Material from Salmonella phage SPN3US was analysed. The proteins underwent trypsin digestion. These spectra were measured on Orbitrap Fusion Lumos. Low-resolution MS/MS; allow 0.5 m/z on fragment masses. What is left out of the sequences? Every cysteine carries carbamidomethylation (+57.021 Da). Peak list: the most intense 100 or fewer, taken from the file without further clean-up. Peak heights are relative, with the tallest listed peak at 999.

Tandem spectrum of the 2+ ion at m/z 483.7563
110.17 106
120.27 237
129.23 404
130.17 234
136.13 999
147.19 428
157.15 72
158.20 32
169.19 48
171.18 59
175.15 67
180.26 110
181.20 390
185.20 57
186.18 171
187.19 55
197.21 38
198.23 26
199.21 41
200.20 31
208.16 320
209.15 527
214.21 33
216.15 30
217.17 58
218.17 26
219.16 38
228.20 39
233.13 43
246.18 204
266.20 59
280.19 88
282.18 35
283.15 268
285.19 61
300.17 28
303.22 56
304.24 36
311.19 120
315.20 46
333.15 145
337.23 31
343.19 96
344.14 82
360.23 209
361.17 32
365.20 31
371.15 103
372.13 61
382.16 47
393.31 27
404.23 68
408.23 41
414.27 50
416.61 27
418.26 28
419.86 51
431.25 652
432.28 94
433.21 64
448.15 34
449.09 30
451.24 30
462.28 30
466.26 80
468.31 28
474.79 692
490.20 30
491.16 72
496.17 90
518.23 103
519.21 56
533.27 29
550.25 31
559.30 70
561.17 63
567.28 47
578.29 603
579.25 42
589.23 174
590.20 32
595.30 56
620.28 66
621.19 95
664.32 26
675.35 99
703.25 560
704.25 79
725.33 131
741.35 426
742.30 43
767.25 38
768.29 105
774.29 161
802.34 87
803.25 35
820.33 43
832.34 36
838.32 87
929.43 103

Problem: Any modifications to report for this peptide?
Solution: No, nothing to report.

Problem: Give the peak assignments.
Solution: 136.13 Imm-Y; 474.79 precursor-H2O^2; 431.25 y4; 578.29 y5; 703.25 b6-H2O; 209.15 b2-NH3; 147.19 y1; 741.35 y6; 208.16 b2-H2O; 360.23 y3; 246.18 y2; 589.23 b5-H2O; 518.23 b4-H2O; 371.15 b3-H2O; 343.19 y3-NH3; 432.28 y4 M+1; 838.32 y7; 802.34 b7-H2O; 414.27 y4-NH3; 820.33 b7; 742.30 y6 M+1; 228.20 y2-H2O; 803.25 b7-H2O M+1

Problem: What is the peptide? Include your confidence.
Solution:
- QPYFANVK, confident

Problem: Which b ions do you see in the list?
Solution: b7.

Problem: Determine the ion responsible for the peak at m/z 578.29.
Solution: You are looking at y5 at m/z 578.29, which corresponds to the last 5 residues (FANVK), charge 1+.

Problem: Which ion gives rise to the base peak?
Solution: m/z 136.13: Imm-Y, the immonium ion of tyrosine.

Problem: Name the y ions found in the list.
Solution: y1, y2, y3, y4, y5, y6 and y7.